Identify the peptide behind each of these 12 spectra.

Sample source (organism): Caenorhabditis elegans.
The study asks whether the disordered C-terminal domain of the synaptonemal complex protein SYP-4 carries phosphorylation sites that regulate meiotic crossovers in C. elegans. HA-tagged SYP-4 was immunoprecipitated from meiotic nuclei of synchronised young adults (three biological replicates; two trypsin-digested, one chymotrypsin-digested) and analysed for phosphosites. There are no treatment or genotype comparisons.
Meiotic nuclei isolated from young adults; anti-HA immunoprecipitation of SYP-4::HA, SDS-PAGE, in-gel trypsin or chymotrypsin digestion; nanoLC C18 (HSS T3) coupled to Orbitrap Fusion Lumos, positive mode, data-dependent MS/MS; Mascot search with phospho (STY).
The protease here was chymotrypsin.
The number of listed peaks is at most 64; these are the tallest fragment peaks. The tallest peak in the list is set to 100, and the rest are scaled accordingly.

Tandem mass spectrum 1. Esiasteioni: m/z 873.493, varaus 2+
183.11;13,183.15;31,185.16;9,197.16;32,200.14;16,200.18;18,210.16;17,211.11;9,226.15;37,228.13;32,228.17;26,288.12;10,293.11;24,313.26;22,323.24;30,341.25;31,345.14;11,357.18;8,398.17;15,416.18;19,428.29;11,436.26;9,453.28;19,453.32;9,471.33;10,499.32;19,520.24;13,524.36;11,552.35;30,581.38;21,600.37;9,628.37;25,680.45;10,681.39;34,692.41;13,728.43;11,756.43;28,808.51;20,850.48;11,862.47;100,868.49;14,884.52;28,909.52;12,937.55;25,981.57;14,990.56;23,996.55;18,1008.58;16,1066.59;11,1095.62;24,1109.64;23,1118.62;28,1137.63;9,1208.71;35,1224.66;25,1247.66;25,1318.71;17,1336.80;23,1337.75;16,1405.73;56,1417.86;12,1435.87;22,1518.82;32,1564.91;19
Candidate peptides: {"KVISAEGAKPKVQVEY": 0.99}
Modifications: none
Cleavages seen: 11 of 15
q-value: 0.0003
Protein: Heat shock protein hsp-1 (hsp-1, P09446)
Organism: Caenorhabditis elegans
Peak identities:
* 862.47 = y7
* 990.56 = y8 +K
* 1118.62 = y10 +GA
* 1247.66 = y11 +E
* 1318.71 = y12 +A
* 1405.73 = y13 +S
* 1518.82 = y14 +I
* 228.17 = b2 +KV
* 341.25 = b3 +I
* 428.29 = b4 +S
* 499.32 = b5 +A
* 628.37 = b6 +E
* 756.43 = b8 +GA
* 884.52 = b9 +K
* 981.57 = b10 +P
* 1336.80 = b13 +KVQ
* 1435.87 = b14 +V
* 1564.91 = b15 +E
* 293.11 = y2-H2O
* 520.24 = y4-H2O
* 210.16 = b2-H2O
* 323.24 = b3-H2O
* 1417.86 = b14-H2O
* 200.18 = a2
* 313.26 = a3
* 471.33 = a5
* 600.37 = a6
* 728.43 = a8
* 200.14 = AK internal
* 226.15 = KP internal
* 228.13 = VQ internal
* 288.12 = SAE internal
* 345.14 = SAEG internal
* 357.18 = QVE internal
* 453.28 = PKVQ internal
* 453.32 = KPKV internal
* 552.35 = PKVQV internal
* 681.39 = PKVQVE internal

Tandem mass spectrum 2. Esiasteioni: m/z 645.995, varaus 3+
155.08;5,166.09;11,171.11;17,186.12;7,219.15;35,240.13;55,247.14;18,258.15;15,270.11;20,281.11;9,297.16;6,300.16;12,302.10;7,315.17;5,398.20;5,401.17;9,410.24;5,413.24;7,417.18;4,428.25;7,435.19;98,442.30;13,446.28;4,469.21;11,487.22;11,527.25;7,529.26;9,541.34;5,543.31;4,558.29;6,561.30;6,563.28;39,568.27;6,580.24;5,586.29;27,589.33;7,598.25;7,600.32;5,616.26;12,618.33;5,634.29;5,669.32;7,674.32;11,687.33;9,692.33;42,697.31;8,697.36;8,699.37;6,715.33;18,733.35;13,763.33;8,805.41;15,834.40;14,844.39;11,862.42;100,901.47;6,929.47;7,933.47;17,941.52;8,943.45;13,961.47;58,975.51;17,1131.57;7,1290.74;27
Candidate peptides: {"VFEGKGDEVIGIEKPGDF": 0.99}
Modifications: none
Cleavages seen: 11 of 17
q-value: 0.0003
Protein: DNaJ domain (Prokaryotic heat shock protein) (dnj-12, O45502)
Organism: Caenorhabditis elegans
Peak identities:
* 166.09 = y1 +F
* 281.11 = y2 +D
* 435.19 = y4 +PG
* 563.28 = y5 +K
* 692.33 = y6 +E
* 805.41 = y7 +I
* 975.51 = y9 +IG
* 247.14 = b2 +VF
* 561.30 = b5 +EGK
* 618.33 = b6 +G
* 733.35 = b7 +D
* 961.47 = b9 +EV
* 1131.57 = b11 +IG
* 417.18 = y4-H2O
* 674.32 = y6-H2O
* 600.32 = b6-H2O
* 844.39 = b8-H2O
* 943.45 = b9-H2O
* 529.26 = b10-NH3++
* 219.15 = a2
* 933.47 = a9
* 155.08 = PG internal
* 171.11 = IG internal
* 186.12 = GK internal
* 240.13 = EK-H2O internal
* 258.15 = EK internal
* 270.11 = PGD internal
* 297.16 = EGK-H2O internal
* 300.16 = GIE internal
* 302.10 = GDE internal
* 315.17 = EGK internal
* 398.20 = KPGD internal
* 401.17 = GDEV internal
* 413.24 = IGIE internal
* 428.25 = GIEK internal

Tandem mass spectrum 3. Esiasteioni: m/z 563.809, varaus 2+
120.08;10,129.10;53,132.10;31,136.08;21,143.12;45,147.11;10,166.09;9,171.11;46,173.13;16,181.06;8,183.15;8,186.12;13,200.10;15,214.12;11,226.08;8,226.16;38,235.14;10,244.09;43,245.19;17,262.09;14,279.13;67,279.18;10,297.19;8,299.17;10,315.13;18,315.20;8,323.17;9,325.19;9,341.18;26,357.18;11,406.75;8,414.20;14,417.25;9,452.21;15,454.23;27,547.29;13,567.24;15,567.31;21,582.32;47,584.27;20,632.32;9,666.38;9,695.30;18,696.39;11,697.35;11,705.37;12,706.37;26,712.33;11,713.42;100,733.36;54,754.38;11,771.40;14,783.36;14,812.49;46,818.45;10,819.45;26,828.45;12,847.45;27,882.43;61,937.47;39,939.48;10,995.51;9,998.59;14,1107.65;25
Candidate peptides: {"VAQDPKDQLL": 0.99}
Modifications: none
Cleavages seen: 6 of 9
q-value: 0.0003
Protein: Probable 3-ketoacyl-CoA thiolase (hadb-1, P34255)
Organism: Caenorhabditis elegans
Peak identities:
* 132.10 = y1 +L
* 245.19 = y2 +L
* 713.42 = y6
* 828.45 = y7 +D
* 171.11 = b2 +VA
* 299.17 = b3 +Q
* 414.20 = b4 +D
* 754.38 = b7 +PKD
* 882.43 = b8 +Q
* 995.51 = b9 +L
* 696.39 = y6-NH3
* 939.48 = y8-NH3
* 143.12 = a2
* 315.13 = AQD internal
* 341.18 = DPK internal
* 357.18 = DQL internal
* 582.32 = PKDQL internal

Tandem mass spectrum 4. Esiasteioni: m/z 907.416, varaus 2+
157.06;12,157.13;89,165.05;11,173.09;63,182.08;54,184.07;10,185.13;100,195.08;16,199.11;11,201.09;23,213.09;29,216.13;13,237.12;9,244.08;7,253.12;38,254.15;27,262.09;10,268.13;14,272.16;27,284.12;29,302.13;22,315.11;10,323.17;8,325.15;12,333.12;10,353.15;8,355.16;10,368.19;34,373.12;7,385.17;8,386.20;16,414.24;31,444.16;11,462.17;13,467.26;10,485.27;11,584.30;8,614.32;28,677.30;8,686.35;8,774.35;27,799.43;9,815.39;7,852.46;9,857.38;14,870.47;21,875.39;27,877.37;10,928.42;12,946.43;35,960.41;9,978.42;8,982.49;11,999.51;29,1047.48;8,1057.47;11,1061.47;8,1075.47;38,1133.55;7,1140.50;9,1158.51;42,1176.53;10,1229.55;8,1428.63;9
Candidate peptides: {"ALSNPTSKAEC(+57.02)TAETAY": 0.99}
Modifications: carbamidomethylation on C11
Cleavages seen: 9 of 16
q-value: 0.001
Protein: Malic enzyme (men-1, Q9U296)
Organism: Caenorhabditis elegans
Peak identities:
* 182.08 = y1 +Y
* 253.12 = y2 +A
* 1428.63 = y13
* 185.13 = b2 +AL
* 272.16 = b3 +S
* 386.20 = b4 +N
* 584.30 = b6 +PT
* 799.43 = b8 +SK
* 870.47 = b9 +A
* 999.51 = b10 +E
* 254.15 = b3-H2O
* 368.19 = b4-H2O
* 852.46 = b9-H2O
* 982.49 = b10-NH3
* 157.13 = a2
* 284.12 = TAE-H2O internal
* 302.13 = TAE internal
* 315.11 = C(+57.02)TA-H2O internal
* 333.12 = C(+57.02)TA internal
* 414.24 = PTSK internal
* 462.17 = AEC(+57.02)T internal
* 485.27 = PTSKA internal
* 614.32 = PTSKAE internal

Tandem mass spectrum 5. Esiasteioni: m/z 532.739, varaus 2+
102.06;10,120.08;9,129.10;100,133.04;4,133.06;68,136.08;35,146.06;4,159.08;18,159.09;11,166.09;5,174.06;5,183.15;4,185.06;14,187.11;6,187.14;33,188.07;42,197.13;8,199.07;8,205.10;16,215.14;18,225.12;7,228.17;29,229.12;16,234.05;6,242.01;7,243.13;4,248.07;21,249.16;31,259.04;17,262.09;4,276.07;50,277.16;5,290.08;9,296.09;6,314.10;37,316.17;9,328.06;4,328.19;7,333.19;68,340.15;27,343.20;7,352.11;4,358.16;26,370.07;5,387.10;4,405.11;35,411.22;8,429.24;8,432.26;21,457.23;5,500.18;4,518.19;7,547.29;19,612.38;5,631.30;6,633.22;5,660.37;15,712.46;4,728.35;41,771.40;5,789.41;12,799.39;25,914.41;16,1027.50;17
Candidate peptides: {"DC(+57.02)EIDVKW": 0.99}
Modifications: carbamidomethylation on C2
Cleavages seen: 6 of 7
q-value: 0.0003
Protein: Adenosylhomocysteinase (ahcy-1, P27604)
Organism: Caenorhabditis elegans
Peak identities:
* 205.10 = y1 +W
* 333.19 = y2 +K
* 432.26 = y3 +V
* 547.29 = y4 +D
* 660.37 = y5 +I
* 789.41 = y6 +E
* 276.07 = b2 +DC(+57.02)
* 405.11 = b3 +E
* 518.19 = b4 +I
* 633.22 = b5 +D
* 316.17 = y2-NH3
* 771.40 = y6-H2O
* 387.10 = b3-H2O
* 500.18 = b4-H2O
* 248.07 = a2
* 328.19 = IDV internal
* 340.15 = EID-H2O internal
* 343.20 = DVK internal
* 358.16 = EID internal
* 457.23 = EIDV internal
* 102.06 = immonium E
* 133.04 = immonium C(cam)
* 159.09 = immonium W

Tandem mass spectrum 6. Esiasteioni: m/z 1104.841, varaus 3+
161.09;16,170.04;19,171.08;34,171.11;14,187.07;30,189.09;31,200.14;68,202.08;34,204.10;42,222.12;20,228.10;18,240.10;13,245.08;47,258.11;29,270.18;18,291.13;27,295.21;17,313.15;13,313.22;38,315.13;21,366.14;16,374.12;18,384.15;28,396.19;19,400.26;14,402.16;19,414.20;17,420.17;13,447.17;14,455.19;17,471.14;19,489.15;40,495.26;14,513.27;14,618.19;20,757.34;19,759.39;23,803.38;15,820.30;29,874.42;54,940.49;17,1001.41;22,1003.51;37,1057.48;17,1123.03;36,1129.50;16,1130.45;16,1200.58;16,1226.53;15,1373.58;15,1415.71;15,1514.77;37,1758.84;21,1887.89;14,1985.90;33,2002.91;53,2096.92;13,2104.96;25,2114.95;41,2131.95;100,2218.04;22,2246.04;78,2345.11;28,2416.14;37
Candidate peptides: {"AKISTEEDKPTNTVEDEDEIVASTSGSSTSNA": 0.90}
Modifications: none
Cleavages seen: 14 of 31
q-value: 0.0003
Protein: peptidylprolyl isomerase (fkb-6, O45418)
Organism: Caenorhabditis elegans
Peak identities:
* 204.10 = y2 +NA
* 291.13 = y3 +S
* 200.14 = b2 +AK
* 313.22 = b3 +I
* 400.26 = b4 +S
* 759.39 = b7 +TEE
* 874.42 = b8 +D
* 1415.71 = b13
* 1514.77 = b14 +V
* 1758.84 = b16 +ED
* 1887.89 = b17 +E
* 2002.91 = b18 +D
* 2131.95 = b19 +E
* 1123.03 = b20++ +I
* 187.07 = y2-NH3
* 295.21 = b3-H2O
* 1985.90 = b18-NH3
* 1057.48 = b19-H2O++
* 161.09 = ST-CO internal
* 171.08 = ST-H2O internal
* 171.11 = VA internal
* 189.09 = ST internal
* 202.08 = SN internal
* 245.08 = ED internal
* 313.15 = PTN internal
* 374.12 = EED internal
* 414.20 = PTNT internal
* 447.17 = STEE internal
* 489.15 = EDED internal
* 513.27 = PTNTV internal

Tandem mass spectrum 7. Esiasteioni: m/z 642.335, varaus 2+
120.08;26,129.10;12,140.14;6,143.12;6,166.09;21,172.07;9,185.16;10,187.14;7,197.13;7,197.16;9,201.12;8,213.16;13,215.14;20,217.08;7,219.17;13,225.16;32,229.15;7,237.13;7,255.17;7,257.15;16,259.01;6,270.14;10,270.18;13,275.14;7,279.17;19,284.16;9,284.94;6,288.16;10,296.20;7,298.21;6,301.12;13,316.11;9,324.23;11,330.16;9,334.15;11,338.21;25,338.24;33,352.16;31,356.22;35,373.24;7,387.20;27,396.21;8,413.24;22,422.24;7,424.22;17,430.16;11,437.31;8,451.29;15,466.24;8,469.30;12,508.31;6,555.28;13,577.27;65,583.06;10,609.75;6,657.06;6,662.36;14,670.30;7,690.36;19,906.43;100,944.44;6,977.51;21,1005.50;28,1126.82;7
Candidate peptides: {"HVDPQLTDVLF": 0.99}
Modifications: none
Cleavages seen: 8 of 10
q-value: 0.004
Protein: Nuclear pore protein (npp-13, Q9BKT9)
Organism: Caenorhabditis elegans
Peak identities:
* 166.09 = y1 +F
* 279.17 = y2 +L
* 237.13 = b2 +HV
* 352.16 = b3 +D
* 577.27 = b5 +PQ
* 690.36 = b6 +L
* 396.21 = b7++ +T
* 906.43 = b8 +D
* 1005.50 = b9 +V
* 334.15 = b3-H2O
* 387.20 = b7-H2O++
* 662.36 = a6
* 977.51 = a9
* 330.16 = LTD internal
* 555.28 = PQLTD internal
* 120.08 = immonium F

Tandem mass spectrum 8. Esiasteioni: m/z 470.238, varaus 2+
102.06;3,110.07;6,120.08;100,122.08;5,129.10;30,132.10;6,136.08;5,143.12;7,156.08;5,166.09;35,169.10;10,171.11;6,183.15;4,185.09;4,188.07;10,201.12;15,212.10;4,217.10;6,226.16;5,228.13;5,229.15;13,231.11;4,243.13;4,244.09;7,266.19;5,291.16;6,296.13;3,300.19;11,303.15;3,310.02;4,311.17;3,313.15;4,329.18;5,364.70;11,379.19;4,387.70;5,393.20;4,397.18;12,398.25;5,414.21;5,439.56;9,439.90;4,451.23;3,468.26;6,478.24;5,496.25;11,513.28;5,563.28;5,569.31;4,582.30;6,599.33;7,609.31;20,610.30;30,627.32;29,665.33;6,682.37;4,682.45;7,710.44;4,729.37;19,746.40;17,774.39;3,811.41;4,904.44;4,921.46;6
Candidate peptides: {"QERVNFF": 0.99}
Modifications: none
Cleavages seen: 6 of 6
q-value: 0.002
Protein: ATP synthase F(0) complex subunit B2, mitochondrial (asb-2, Q19126)
Organism: Caenorhabditis elegans
Peak identities:
* 166.09 = y1 +F
* 313.15 = y2 +F
* 682.37 = y5 +RVN
* 811.41 = y6 +E
* 414.21 = b3 +QER
* 513.28 = b4 +V
* 627.32 = b5 +N
* 774.39 = b6 +F
* 387.70 = b6++
* 397.18 = b3-NH3
* 496.25 = b4-NH3
* 609.31 = b5-H2O
* 610.30 = b5-NH3
* 379.19 = b6-NH3++
* 599.33 = a5
* 746.40 = a6
* 102.06 = immonium E
* 120.08 = immonium F

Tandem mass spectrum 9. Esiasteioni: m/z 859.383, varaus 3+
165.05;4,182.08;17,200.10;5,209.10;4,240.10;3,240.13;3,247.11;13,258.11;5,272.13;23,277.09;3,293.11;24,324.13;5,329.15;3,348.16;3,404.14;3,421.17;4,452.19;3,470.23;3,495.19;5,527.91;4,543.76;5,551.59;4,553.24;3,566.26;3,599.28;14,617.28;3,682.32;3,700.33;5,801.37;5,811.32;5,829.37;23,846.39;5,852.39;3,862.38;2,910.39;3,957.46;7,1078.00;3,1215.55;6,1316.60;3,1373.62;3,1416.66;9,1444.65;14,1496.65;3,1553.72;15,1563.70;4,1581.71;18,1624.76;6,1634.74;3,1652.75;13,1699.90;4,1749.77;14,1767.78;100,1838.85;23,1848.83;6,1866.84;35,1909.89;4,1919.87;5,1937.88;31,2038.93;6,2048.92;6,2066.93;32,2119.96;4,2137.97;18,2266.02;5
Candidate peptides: {"RDPTETEKEETGAHADVAEAQEY": 0.99}
Modifications: none
Cleavages seen: 20 of 22
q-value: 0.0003
Protein: Small ribosomal subunit protein uS2 (rps-0, P46769)
Organism: Caenorhabditis elegans
Peak identities:
* 182.08 = y1 +Y
* 272.13 = b2 +RD
* 470.23 = b4 +PT
* 599.28 = b5 +E
* 700.33 = b6 +T
* 829.37 = b7 +E
* 957.46 = b8 +K
* 543.76 = b9++ +E
* 1215.55 = b10 +E
* 1316.60 = b11 +T
* 1373.62 = b12 +G
* 1444.65 = b13 +A
* 1581.71 = b14 +H
* 1652.75 = b15 +A
* 1767.78 = b16 +D
* 1866.84 = b17 +V
* 1937.88 = b18 +A
* 2066.93 = b19 +E
* 2137.97 = b20 +A
* 2266.02 = b21 +Q
* 293.11 = y2-H2O
* 421.17 = y3-H2O
* 682.32 = b6-H2O
* 1563.70 = b14-H2O
* 1634.74 = b15-H2O
* 1749.77 = b16-H2O
* 1848.83 = b17-H2O
* 1919.87 = b18-H2O
* 2048.92 = b19-H2O
* 2119.96 = b20-H2O
* 801.37 = a7
* 1416.66 = a13
* 1553.72 = a14
* 1624.76 = a15
* 1838.85 = a17
* 1909.89 = a18
* 2038.93 = a19
* 200.10 = AQ internal
* 209.10 = AH internal
* 240.10 = QE-H2O internal
* 258.11 = QE internal
* 324.13 = HAD internal
* 329.15 = EAQ internal

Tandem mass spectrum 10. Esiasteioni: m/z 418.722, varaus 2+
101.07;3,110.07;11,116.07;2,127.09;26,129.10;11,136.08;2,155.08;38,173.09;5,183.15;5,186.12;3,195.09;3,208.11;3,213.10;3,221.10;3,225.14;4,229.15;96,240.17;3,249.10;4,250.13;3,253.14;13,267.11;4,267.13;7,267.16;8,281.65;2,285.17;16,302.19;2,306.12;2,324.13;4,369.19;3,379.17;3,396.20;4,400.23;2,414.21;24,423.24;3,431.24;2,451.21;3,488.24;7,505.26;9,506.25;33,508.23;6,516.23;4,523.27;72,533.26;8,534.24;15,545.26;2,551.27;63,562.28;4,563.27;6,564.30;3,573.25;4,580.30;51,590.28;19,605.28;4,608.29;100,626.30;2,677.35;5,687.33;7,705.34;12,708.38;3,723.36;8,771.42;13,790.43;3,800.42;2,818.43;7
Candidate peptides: {"QREHGPL": 0.99}
Modifications: none
Cleavages seen: 6 of 6
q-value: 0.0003
Protein: Large ribosomal subunit protein uL16 (rpl-10L, Q09533)
Organism: Caenorhabditis elegans
Peak identities:
* 229.15 = y2 +PL
* 423.24 = y4 +HG
* 708.38 = y6 +RE
* 285.17 = b2 +QR
* 414.21 = b3 +E
* 551.27 = b4 +H
* 608.29 = b5 +G
* 705.34 = b6 +P
* 267.16 = b2-H2O
* 396.20 = b3-H2O
* 533.26 = b4-H2O
* 534.24 = b4-NH3
* 267.13 = b4-H2O++
* 590.28 = b5-H2O
* 687.33 = b6-H2O
* 101.07 = a1
* 523.27 = a4
* 580.30 = a5
* 677.35 = a6
* 127.09 = GP-CO internal
* 155.08 = GP internal
* 195.09 = HG internal
* 249.10 = EH-H2O internal
* 267.11 = EH internal
* 306.12 = EHG-H2O internal
* 324.13 = EHG internal
* 110.07 = immonium H

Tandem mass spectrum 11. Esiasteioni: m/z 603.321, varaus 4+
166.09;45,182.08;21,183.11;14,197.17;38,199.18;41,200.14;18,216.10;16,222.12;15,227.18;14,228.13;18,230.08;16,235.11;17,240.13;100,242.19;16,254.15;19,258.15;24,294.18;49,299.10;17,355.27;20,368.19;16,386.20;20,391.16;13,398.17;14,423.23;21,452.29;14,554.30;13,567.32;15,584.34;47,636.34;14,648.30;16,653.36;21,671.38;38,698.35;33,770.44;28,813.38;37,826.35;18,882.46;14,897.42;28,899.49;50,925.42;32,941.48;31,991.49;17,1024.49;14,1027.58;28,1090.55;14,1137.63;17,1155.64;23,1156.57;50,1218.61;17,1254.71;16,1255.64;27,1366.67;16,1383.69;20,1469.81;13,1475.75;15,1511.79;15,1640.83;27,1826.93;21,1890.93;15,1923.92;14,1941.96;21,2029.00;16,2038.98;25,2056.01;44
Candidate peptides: {"KLINDSVEKQVSQKDFQEKF": 0.99}
Modifications: none
Cleavages seen: 16 of 19
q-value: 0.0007
Protein: ATP synthase F(0) complex subunit B1, mitochondrial (asb-1, Q20053)
Organism: Caenorhabditis elegans
Peak identities:
* 166.09 = y1 +F
* 294.18 = y2 +K
* 423.23 = y3 +E
* 698.35 = y5 +FQ
* 813.38 = y6 +D
* 941.48 = y7 +K
* 1156.57 = y9 +SQ
* 1255.64 = y10 +V
* 1383.69 = y11 +Q
* 1511.79 = y12 +K
* 1640.83 = y13 +E
* 1826.93 = y15 +SV
* 1941.96 = y16 +D
* 2056.01 = y17 +N
* 242.19 = b2 +KL
* 355.27 = b3 +I
* 584.34 = b5 +ND
* 671.38 = b6 +S
* 770.44 = b7 +V
* 899.49 = b8 +E
* 1027.58 = b9 +K
* 1155.64 = b10 +Q
* 1254.71 = b11 +V
* 1469.81 = b13 +SQ
* 1366.67 = y11-NH3
* 2038.98 = y17-NH3
* 452.29 = b4-NH3
* 567.32 = b5-NH3
* 653.36 = b6-H2O
* 882.46 = b8-NH3
* 1137.63 = b10-H2O
* 199.18 = LI-CO internal
* 200.14 = IN-CO internal
* 216.10 = SQ internal
* 227.18 = LI internal
* 228.13 = IN internal
* 230.08 = ND internal
* 240.13 = EK-H2O internal
* 258.15 = EK internal
* 368.19 = EKQ-H2O internal
* 386.20 = EKQ internal
* 391.16 = DFQ internal

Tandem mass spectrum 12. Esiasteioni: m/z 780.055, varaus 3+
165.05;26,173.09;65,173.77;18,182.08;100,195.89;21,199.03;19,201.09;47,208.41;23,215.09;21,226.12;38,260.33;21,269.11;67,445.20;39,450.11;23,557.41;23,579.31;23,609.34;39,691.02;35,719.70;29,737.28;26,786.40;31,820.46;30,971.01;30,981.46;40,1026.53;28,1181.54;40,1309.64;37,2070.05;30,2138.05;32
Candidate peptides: {"AEDDKKVKDKAEARNELESY": 0.90}
Modifications: none
Cleavages seen: 8 of 19
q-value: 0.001
Protein: Heat shock 70 kDa protein C (hsp-3, P27420)
Organism: Caenorhabditis elegans
Peak identities:
* 182.08 = y1 +Y
* 269.11 = y2 +S
* 981.46 = y8
* 1181.54 = y10 +AE
* 1309.64 = y11 +K
* 201.09 = b2 +AE
* 786.40 = b7
* 579.31 = b10++ +KDK
* 971.01 = b17++
* 2070.05 = b18 +E
* 1026.53 = b18-H2O++
* 173.09 = a2